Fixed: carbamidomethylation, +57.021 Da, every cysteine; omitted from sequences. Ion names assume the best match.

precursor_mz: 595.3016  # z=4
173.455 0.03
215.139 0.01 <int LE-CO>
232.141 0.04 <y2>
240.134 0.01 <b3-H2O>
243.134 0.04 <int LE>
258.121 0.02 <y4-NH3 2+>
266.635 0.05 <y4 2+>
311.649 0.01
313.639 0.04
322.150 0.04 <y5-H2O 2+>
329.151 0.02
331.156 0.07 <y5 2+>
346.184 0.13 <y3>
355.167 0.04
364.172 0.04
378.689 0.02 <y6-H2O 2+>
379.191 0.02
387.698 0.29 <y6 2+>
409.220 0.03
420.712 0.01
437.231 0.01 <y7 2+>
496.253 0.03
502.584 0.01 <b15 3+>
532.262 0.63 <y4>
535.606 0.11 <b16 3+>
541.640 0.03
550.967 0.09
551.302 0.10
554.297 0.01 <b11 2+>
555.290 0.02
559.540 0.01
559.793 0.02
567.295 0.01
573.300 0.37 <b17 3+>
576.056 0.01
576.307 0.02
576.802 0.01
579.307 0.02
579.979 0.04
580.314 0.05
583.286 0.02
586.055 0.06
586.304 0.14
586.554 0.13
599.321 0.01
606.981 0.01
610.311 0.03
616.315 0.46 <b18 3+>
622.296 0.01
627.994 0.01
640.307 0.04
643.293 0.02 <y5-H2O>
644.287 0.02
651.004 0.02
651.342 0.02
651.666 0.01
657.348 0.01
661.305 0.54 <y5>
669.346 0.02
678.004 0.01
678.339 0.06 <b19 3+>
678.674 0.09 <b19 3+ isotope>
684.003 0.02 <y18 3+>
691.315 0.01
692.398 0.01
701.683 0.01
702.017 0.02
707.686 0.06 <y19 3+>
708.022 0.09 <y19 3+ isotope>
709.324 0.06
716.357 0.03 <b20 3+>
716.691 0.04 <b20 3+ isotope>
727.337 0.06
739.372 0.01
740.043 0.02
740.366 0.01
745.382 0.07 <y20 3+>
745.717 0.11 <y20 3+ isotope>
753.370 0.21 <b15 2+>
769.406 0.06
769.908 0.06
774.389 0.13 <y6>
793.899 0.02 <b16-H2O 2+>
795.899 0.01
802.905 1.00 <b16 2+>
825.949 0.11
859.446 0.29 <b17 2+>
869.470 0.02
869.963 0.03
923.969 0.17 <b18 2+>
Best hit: GSLADTVGHLRPGDEVLEWNGR
Confidence: 90%
Could also be: -
Modified residues: none; Formula: C102H160N32O34; Precursor error: -0.1 ppm; Bonds covered: 10 of 21; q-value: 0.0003; From protein: Regulating synaptic membrane exocytosis protein 2 (Rims2, Q9EQZ7); Position in protein: 713-734; Species: Mus musculus; Stretches of unproven order: G1-S2, D5-R11, P12-E15, G21-R22

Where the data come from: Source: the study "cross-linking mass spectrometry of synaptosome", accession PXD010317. The biological source of the sample is Mus musculus. Cross-linking mass spectrometry with the MS-cleavable cross-linker DSSO was used to map protein-protein interactions and complex architecture in synaptosome and microsome fractions from mouse hippocampus and cerebellum. Each preparation was fractionated by strong cation exchange and the later, higher-charged fractions were analysed by LC-MS. Sample details: run type: fraction series; strain: C57BL/6; material: hippocampus; extract: synaptosome fraction; treatment: DSSO cross-linking; fraction: SCX fraction 18. The enzyme used for digestion was trypsin. The peptide ions were fragmented by CID; the mass spectrometer was LTQ Orbitrap Elite.